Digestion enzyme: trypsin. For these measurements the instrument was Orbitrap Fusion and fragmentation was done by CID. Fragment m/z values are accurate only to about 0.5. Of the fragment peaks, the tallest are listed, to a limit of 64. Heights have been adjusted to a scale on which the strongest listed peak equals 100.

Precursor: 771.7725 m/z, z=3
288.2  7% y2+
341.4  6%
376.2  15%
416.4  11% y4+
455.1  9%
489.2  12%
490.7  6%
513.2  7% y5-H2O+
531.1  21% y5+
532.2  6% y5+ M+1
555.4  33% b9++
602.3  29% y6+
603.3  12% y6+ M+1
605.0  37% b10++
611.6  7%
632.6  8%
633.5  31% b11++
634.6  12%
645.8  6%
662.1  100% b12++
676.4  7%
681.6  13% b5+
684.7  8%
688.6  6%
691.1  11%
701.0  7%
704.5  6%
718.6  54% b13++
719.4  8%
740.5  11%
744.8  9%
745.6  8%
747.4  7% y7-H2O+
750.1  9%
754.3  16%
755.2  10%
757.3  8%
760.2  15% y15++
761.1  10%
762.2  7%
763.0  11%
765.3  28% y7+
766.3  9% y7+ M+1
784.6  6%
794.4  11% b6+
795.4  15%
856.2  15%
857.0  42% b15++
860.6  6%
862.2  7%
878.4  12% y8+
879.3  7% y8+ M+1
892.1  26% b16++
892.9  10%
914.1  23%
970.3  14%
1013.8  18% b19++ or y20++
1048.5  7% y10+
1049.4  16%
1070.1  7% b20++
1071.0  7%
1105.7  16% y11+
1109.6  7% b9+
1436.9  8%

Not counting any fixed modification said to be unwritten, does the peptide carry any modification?
Yes, it has a TMT 6/10/11-plex tag on the N-terminus.

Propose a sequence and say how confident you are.
(+229.16)-GLPLAIDAEVGGLLYADGALR
Reliability: 0.99

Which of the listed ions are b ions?
b5, b6, b9, b10, b11, b12, b13, b15, b16 and b20.

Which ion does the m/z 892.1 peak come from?
At m/z 892.1: b16++, corresponding to the first 16 residues (GLPLAIDAEVGGLLYA), charge 2+.